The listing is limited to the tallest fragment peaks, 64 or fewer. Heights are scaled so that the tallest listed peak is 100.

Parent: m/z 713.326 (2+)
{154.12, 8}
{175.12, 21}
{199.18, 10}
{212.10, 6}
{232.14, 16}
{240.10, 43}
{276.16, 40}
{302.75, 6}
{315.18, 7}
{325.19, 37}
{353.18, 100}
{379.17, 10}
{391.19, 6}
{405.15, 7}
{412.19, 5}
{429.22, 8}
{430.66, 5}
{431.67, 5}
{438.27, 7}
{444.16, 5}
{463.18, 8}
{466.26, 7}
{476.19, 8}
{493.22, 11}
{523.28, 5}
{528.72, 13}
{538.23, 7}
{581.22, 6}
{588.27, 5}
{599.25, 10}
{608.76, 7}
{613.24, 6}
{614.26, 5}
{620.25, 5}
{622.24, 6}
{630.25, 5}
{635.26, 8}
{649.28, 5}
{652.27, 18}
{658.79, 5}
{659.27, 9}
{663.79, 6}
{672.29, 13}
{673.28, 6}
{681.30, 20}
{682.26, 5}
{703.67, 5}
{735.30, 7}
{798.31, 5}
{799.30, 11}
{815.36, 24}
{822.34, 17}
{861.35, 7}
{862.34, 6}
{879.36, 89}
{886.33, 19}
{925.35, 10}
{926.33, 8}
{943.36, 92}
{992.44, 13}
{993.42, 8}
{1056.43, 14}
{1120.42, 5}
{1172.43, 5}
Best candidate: QQLLGSM(ox)NM(ox)DTR, probability 99%
Cleavages seen: 9 of 11
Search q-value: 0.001
Neutral mass: 1424.637 Da
Peak assignments:
175.12 → y1
240.10 → b2-NH3
276.16 → y2
353.18 → b3-NH3
391.19 → y3
463.18 → y8-H2O^2
466.26 → b4-NH3
523.28 → b5-NH3
528.72 → y9^2
538.23 → y4
588.27 → y5-CH4SO
652.27 → y5
735.30 → y6-CH4SO
799.30 → y6
822.34 → y7-CH4SO
879.36 → y8-CH4SO
886.33 → y7
925.35 → y8-H2O
926.33 → y8-NH3
943.36 → y8
992.44 → y9-CH4SO
1056.43 → y9

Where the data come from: The sample was prepared from Chlamydomonas reinhardtii. Enzyme used for proteolysis: trypsin. Fragmentation: HCD; instrument: Q Exactive HF.